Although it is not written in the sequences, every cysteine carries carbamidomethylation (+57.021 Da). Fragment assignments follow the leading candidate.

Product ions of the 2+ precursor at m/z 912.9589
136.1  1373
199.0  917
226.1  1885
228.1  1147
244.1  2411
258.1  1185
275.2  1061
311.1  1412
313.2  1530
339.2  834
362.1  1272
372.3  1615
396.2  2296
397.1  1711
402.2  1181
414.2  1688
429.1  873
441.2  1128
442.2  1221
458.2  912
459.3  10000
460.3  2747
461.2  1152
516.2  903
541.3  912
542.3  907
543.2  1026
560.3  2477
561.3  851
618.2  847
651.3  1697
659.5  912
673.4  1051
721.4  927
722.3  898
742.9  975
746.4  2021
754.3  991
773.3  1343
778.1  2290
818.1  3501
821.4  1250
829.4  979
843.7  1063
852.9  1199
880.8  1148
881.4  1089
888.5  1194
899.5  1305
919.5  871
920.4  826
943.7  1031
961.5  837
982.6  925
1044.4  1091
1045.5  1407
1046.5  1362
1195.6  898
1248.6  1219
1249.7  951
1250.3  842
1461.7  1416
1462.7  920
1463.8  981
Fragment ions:
- y2, 275.2
- y3, 362.1
- y4, 459.3
- y5, 560.3
- y6, 673.4
- y8, 888.5
- b2, 244.1
- b4, 414.2
- b14, 1463.8
- y2-NH3, 258.1
- y4-H2O, 441.2
- y4-NH3, 442.2
- b2-H2O, 226.1
- b3-H2O, 339.2
- b4-H2O, 396.2
- b8-NH3, 821.4
- b9-H2O, 919.5
- b12-NH3 or y12, 1248.6
- imm. Y, 136.1
- y4 isotope, 460.3
- y5 isotope, 561.3
Best match: ENLGYGFGVNTLTPSQK
P(correct): 0.99
Alternative assignments: none
Formula: C81H125N21O27 | Mass error: -1.2 ppm | Cleavages seen: 8 of 16 | Source protein: Rubredoxin (Tery_3502, Q10YT2) | Organism: Trichodesmium erythraeum | Observed mass: 1823.903 Da

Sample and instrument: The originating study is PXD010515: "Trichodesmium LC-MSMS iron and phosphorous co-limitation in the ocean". The origin of the sample is Trichodesmium erythraeum IMS101. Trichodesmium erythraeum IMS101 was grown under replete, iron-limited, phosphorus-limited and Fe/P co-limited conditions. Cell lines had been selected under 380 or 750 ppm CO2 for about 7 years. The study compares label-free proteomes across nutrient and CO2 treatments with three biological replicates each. Conditions of this sample: strain: IMS101. For digestion, trypsin was used. Instrument of acquisition: Orbitrap Fusion. The fragment scans are low resolution (about ±0.5 m/z).